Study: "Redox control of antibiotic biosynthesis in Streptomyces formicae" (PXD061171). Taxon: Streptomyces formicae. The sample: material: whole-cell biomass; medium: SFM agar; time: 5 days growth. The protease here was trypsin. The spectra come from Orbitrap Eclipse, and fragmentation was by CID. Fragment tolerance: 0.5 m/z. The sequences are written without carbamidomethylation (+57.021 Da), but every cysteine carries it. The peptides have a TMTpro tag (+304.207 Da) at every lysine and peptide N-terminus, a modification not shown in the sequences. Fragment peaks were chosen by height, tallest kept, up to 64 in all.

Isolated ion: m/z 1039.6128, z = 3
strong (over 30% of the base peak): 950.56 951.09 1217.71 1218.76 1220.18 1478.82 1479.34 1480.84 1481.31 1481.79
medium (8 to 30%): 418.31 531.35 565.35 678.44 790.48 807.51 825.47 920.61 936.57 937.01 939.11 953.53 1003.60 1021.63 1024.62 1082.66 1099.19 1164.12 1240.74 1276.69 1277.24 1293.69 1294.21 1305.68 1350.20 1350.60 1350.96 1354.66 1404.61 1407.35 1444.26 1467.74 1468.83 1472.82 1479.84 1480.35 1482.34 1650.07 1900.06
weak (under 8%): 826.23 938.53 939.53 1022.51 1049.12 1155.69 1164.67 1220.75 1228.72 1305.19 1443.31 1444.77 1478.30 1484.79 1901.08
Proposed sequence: LIMQYASENIKPVTLELGGK
Estimated probability: 99%
Also possible: none in contention
Modified residues: only the fixed ones; Intensity explained: 55%; Bonds covered: 15 of 19; Residues whose order the peaks leave open: M3-Q4, S7-E8, P12-V13, G19-K20
Fragment ions: 418.31 [b1], 531.35 [b2], 565.35 [y3], 678.44 [y4], 790.48 [b4], 807.51 [y5], 825.47 [y10++], 920.61 [y6], 936.57 [b5-NH3], 939.11 [y12++], 950.56 [b11++], 953.53 [b5], 1003.60 [y13++ or y7-H2O], 1021.63 [y7], 1022.51 [y7 M+1], 1024.62 [b6], 1082.66 [y15++], 1099.19 [b14++], 1164.12 [y16++], 1217.71 [y9], 1218.76 [y9 M+1], 1220.18 [b16++], 1240.74 [b8], 1276.69 [b17++], 1294.21 [y18++], 1305.68 [b18++], 1350.20 [y19++], 1354.66 [b9], 1467.74 [b10], 1468.83 [b10 M+1], 1650.07 [y10], 1900.06 [b11], 1901.08 [b11 M+1]